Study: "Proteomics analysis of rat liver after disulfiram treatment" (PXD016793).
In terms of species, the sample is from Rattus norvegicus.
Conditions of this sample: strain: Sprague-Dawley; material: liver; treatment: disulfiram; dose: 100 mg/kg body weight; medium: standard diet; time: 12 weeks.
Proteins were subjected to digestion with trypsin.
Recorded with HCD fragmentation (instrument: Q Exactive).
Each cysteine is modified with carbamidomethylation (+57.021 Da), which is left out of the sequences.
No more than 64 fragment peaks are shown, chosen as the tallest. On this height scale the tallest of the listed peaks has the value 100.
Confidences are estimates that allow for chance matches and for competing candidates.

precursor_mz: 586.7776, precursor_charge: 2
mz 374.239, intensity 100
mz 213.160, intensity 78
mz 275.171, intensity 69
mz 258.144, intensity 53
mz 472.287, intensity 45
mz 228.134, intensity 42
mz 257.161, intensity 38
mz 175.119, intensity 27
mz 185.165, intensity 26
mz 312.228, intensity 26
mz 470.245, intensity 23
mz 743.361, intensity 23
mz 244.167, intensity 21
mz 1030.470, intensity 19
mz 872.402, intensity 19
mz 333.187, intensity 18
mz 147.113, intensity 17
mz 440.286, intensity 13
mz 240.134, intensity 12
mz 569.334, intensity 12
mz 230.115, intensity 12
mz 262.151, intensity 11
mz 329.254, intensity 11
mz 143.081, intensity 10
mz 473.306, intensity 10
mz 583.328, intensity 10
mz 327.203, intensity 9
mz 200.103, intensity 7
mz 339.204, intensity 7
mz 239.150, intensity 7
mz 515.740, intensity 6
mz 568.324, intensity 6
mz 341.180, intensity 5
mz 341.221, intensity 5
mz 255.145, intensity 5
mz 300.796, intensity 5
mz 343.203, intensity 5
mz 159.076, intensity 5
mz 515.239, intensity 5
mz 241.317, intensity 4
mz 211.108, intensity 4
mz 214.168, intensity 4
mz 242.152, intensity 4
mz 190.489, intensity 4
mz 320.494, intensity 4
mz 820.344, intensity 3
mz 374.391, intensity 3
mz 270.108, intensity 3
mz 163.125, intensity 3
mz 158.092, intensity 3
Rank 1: AAGTECLHASR
Estimated confidence: 99%
Also possible: none close
Modifications: only the fixed ones; Error: +0.2 ppm; Share of listed intensity explained: 22%; Species: Rattus norvegicus; Precursor neutral mass: 1171.541 Da
Fragment assignments: 143.08 is b2; 158.09 is y1-NH3; 175.12 is y1; 200.10 is b3; 230.12 is AGT internal; 262.15 is y2; 333.19 is y3; 470.25 is y4; 515.74 is y9^2; 583.33 is y5; 743.36 is y6; 872.40 is y7; 1030.47 is y9